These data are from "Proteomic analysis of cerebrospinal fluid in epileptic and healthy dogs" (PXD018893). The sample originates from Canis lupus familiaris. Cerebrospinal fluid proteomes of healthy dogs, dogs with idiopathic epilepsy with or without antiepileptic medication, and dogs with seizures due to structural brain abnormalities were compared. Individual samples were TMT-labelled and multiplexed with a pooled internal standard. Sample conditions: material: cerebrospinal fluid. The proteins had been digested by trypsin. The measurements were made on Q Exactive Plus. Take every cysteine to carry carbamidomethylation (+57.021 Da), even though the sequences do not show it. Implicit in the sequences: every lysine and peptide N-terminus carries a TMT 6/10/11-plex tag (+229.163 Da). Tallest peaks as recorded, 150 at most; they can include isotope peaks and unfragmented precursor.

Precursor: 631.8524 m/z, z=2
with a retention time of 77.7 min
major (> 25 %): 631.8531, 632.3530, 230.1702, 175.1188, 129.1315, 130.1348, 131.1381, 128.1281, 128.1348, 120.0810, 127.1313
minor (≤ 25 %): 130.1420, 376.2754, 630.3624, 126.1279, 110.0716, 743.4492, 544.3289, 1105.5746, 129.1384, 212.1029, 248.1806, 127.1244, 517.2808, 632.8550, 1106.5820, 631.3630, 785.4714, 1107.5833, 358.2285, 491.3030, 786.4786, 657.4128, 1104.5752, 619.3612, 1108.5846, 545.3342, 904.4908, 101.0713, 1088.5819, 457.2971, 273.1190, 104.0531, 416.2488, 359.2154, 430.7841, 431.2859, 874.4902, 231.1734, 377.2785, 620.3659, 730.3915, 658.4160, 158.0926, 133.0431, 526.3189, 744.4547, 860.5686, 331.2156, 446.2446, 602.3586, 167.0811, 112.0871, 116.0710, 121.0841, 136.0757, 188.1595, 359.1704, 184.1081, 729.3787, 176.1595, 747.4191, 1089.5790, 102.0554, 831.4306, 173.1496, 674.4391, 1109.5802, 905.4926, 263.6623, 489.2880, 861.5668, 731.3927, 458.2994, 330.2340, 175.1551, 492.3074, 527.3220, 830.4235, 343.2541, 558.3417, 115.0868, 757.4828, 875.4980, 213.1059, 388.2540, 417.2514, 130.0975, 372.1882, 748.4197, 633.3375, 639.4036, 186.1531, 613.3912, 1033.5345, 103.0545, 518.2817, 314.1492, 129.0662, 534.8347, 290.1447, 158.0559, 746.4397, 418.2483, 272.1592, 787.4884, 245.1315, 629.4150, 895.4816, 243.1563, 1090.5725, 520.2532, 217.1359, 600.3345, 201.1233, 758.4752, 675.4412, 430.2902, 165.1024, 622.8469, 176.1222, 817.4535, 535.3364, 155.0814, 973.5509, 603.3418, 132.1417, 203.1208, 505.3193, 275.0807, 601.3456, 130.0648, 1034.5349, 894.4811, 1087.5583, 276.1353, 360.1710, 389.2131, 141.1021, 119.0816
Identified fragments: 175.12 y1 | 290.14 y2 | 389.21 y3 | 520.25 y4 | 817.45 y7 | 904.49 y8 | 359.22 b1 | 446.24 b2 | 517.28 b3 | 743.45 b5 | 874.49 b6 | 973.55 b7 | 1088.58 b8 | 158.09 y1-NH3 | 273.12 y2-NH3 | 372.19 y3-NH3 | 331.22 a1 | 418.25 a2 | 489.29 a3 | 622.85 precursor-H2O(2+) | 631.85 precursor(2+) | 272.16 int SAI | 102.06 E immonium | 104.05 M immonium | 112.09 R-NH3 immonium | 230.17 whole tag | 126.13 reporter | 127.12 reporter | 127.13 reporter | 128.13 reporter | 128.13 reporter | 129.13 reporter | 129.14 reporter | 130.13 reporter | 130.14 reporter | 131.14 reporter | 132.14 reporter M+1 | 176.12 y1 M+1 | 231.17 whole tag M+1 | 518.28 b3 M+1 | 632.35 precursor(2+) M+1 | 632.86 precursor(2+) M+2 | 744.45 b5 M+1 | 875.50 b6 M+1 | 905.49 y8 M+1 | 1089.58 b8 M+1
What it could be:
1. ESAILMVDR | 99%
Calculated mass: 1261.6903 Da
Mass error: -0.1 ppm
Matched intensity: 59%
Cleavages seen: 7 of 8
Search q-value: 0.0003
From protein: Complement C2 (C2, A0A8I3NQQ5)
Position in protein: 310-318
Residues the ladder does not order: none